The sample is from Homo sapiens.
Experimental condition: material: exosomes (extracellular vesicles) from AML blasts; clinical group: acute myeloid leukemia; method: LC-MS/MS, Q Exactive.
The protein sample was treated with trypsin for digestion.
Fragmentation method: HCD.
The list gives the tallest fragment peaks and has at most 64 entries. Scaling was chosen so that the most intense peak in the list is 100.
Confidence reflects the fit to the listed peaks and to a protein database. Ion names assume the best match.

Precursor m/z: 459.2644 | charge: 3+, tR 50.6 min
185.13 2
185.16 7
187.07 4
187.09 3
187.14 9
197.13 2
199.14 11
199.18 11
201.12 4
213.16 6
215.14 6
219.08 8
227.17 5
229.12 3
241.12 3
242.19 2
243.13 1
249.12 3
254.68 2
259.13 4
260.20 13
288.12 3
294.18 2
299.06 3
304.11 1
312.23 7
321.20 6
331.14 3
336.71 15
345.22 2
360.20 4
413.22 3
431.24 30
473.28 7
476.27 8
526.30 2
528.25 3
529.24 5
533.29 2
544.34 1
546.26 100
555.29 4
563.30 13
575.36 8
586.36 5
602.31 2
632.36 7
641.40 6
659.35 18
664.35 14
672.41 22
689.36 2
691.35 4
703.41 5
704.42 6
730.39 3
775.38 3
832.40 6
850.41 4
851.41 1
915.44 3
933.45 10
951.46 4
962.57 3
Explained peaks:
y2: 260.20
y4: 476.27
y5: 563.30
y6: 664.35
y8: 850.41
y9: 951.46
b2: 199.14
b3: 312.23
y2-H2O: 242.19
y7-H2O: 775.38
y8-H2O: 832.40
y9-H2O: 933.45
Ranked matches: {"VVLLTGETSTDLK": "99%"}
Formula: C60H106N14O22 | Precursor mass error: +7.8 ppm | Species: Homo sapiens | Neutral mass: 1374.771 Da | Stretches of unproven order: G6-E7, T10-D11, L12-K13